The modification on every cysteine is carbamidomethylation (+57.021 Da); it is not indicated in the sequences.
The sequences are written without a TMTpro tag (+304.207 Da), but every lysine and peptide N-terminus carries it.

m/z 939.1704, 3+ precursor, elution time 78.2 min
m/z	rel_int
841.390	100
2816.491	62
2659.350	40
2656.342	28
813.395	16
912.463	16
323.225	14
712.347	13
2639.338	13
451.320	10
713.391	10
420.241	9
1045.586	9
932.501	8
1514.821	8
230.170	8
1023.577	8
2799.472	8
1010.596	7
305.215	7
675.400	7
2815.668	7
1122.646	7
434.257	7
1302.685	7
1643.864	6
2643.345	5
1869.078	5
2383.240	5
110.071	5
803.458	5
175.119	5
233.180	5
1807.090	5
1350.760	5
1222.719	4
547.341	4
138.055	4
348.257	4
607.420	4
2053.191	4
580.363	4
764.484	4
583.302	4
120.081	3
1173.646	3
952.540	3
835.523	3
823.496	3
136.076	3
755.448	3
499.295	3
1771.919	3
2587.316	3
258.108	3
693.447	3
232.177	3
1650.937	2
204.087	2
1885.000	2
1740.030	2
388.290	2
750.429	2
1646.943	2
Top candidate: ELQQELQEYEVVAESEKR
How sure: confident
Competing matches: -
Formula: C110[13C]14H201N27[15N]4O42
Intensity explained: 17%
Organism: Rattus norvegicus
Order not fixed by the main ion series: E10-V11, S15-E16
Marked peaks:
y1 175.119
y2 607.420
y4 823.496
y5 952.540
y6 1023.577
y7 1122.646
y9 1350.760
b1 434.257
b2 547.341
b3 675.400
b4 803.458
b5 932.501
b6 1045.586
b7 1173.646
b8 1302.685
immonium Y 136.076
whole tag 305.215

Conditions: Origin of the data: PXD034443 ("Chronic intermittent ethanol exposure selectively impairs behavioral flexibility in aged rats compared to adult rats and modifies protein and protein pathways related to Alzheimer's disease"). Taxonomy: Rattus norvegicus. Sample conditions: material: hippocampus; time: aged (70 weeks old at start); tmt mix: ethanol gavage and water gavage rats; fraction: 11. Proteolysis: trypsin. The instrument in this experiment was Q Exactive HF.